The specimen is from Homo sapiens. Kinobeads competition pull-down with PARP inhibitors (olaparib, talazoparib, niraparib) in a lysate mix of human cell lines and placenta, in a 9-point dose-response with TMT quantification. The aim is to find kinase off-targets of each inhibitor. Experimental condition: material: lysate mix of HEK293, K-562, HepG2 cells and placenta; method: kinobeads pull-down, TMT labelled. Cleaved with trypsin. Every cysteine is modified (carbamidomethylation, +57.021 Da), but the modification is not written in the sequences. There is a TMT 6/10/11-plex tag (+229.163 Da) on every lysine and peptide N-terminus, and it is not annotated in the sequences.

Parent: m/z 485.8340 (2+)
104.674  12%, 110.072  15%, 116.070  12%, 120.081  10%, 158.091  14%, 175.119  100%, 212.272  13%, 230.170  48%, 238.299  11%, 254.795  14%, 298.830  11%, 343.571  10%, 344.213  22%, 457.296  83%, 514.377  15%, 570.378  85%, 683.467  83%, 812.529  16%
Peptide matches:
1. GLGLILR	0.30
2. GLGLLLR	0.30
3. GLGLIIR	0.30
Mass alone cannot separate the I and L versions.
Observed mass: 969.653 Da
Fragment assignments under the best match:
104.674  12% (none), 110.072  15% (none), 116.070  12% (none), 120.081  10% (none), 158.091  14% (y1-NH3), 175.119  100% (y1), 212.272  13% (none), 230.170  48% (cleaved tag), 238.299  11% (none), 254.795  14% (none), 298.830  11% (none), 343.571  10% (none), 344.213  22% (none), 457.296  83% (b3), 514.377  15% (y4), 570.378  85% (b4), 683.467  83% (b5), 812.529  16% (none)